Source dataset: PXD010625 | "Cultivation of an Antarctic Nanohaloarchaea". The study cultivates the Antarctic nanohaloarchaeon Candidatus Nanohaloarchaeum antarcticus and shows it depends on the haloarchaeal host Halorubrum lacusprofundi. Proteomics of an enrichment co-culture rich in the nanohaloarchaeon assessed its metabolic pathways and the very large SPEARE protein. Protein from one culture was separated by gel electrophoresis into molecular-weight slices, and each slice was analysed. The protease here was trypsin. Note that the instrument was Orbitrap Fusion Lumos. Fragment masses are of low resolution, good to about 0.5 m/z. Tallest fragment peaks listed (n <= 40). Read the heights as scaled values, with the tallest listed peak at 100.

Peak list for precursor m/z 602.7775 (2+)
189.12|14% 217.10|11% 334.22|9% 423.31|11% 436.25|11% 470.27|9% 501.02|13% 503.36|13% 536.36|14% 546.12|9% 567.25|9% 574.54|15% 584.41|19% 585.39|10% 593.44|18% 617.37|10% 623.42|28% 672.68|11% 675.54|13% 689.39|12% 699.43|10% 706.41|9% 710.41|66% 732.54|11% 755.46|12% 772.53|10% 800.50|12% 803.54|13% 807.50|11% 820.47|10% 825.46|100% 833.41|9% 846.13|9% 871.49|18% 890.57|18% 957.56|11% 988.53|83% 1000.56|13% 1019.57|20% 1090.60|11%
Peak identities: 423.31 [y3 +TFR]; 536.36 [y4 +L]; 623.42 [y5 +S]; 710.41 [y6 +S]; 825.46 [y7 +D]; 988.53 [y8 +Y]; 217.10 [b2 +DT]; 189.12 [a2]
Hits:
1) DTYDSSLTFR - high, 99%
Modified residues: none
Chemical formula: C52H77N13O20
Error: -0.3 ppm
Matched intensity: 46%
Bonds covered: 6 of 9